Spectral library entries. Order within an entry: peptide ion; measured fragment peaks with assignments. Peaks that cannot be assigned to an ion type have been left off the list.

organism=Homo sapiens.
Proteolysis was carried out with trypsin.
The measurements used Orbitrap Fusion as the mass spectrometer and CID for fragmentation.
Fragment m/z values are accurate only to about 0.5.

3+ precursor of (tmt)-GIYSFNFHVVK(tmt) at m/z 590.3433
```text
356.28 / 158 "y4++"
376.30 / 197 "y1"
377.20 / 22 "y1 iso1"
429.73 / 39 "y5++"
475.36 / 999 "y2"
476.36 / 90 "y2 iso1"
486.90 / 21 "y6++"
529.93 / 76 "b7++"
574.39 / 542 "y3"
575.58 / 132 "y3 iso1"
584.54 / 297 "p-H2O+++"
598.44 / 790 "b8++"
647.98 / 738 "b9++"
650.37 / 54 "b4"
697.48 / 163 "b10++"
711.51 / 123 "y4"
712.33 / 23 "y4 iso1"
797.40 / 45 "b5"
911.57 / 193 "b6"
912.49 / 63 "b6 iso1"
1058.59 / 308 "b7"
1059.57 / 97 "b7 iso1"
```
Conf.: 0.99